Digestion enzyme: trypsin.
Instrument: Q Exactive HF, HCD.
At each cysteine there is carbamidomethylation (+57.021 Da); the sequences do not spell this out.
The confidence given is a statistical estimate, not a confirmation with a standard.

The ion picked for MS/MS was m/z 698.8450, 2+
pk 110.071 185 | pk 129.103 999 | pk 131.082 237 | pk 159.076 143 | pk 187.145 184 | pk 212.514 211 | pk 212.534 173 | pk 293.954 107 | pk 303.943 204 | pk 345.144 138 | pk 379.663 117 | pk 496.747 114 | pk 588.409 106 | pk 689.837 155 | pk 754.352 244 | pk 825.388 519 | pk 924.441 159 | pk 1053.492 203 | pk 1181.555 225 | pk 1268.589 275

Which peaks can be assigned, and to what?
y6 = 754.352 | y7 = 825.388 | y8 = 924.441 | y9 = 1053.492 | y10 = 1181.555 | y11 = 1268.589 | parent-H2O^2+ = 689.837 | internal SQE = 345.144

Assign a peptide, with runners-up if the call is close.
{"KSQEVATNSNYR": "near certain"}

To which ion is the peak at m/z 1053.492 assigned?
The peak at m/z 1053.492 is the ion y9, which here means the last 9 residues (EVATNSNYR), charge 1+.

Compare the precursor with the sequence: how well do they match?
The mass error is +0.9 ppm, as the calculated m/z is 698.8444.

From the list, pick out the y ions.
y6, y7, y8, y9, y10 and y11.